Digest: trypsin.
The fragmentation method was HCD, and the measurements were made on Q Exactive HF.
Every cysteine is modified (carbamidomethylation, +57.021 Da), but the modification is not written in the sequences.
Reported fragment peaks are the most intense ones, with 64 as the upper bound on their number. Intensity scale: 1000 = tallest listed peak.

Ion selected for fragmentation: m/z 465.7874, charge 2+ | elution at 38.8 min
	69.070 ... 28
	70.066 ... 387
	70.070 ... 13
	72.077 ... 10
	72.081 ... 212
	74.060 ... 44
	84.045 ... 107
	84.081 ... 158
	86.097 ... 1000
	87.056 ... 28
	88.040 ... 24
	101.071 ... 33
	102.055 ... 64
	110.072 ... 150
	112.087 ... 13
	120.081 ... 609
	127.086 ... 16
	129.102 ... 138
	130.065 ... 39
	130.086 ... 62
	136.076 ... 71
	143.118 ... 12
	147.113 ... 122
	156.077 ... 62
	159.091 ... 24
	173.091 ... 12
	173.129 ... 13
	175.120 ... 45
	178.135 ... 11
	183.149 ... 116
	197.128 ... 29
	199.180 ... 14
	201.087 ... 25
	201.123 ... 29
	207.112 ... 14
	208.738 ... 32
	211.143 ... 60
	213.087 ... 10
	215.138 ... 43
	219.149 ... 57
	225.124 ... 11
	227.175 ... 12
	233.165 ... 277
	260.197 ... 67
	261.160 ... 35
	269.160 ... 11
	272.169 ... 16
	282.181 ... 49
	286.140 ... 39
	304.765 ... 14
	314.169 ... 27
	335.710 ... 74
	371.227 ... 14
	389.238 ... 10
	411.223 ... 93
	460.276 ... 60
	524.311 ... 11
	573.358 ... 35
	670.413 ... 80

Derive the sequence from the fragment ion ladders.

The precursor ion at m/z 465.7874 carries charge 2+, so its neutral mass is 929.560 Da.

Series: y; read from: C-terminus; start: water plus a proton (19.018):
y1 147.113: +128.095 = K
y2 260.197: +113.084 = L/I
y3 389.238: +129.041 = E
y4 460.276: +71.038 = A
y5 573.358: +113.082 = L/I
y6 670.413: +97.055 = P
MH+ - last y ion: 260.15 = possibly F + L/I (order not shown)

Partial sequence: [gap 260.15]PLAELK. I and L are not distinguished.

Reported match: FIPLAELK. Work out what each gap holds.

Gap 260.15 -> FI (260.152)
Total: 929.559 Da calculated, 929.560 Da from the precursor.

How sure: confident
Peak identities: 147.113 [y1+]; 260.197 [y2+]; 389.238 [y3+]; 460.276 [y4+]; 573.358 [y5+]; 670.413 [y6+]; 335.710 [y6++]; 261.160 [b2+]; 129.102 [y1-H2O+]; 130.086 [y1-NH3+]; 371.227 [y3-H2O+]; 233.165 [a2+]; 173.091 [internal AE-CO]; 183.149 [internal IP-CO]; 201.087 [internal AE]; 211.143 [internal IP]; 282.181 [internal PLA]; 314.169 [internal LAE]; 411.223 [internal PLAE]; 524.311 [internal PLAEL]; 70.066 [imm P]; 84.045 [imm E-H2O]; 84.081 [imm K-NH3]; 86.097 [imm L/I]; 102.055 [imm E]; 120.081 [imm F]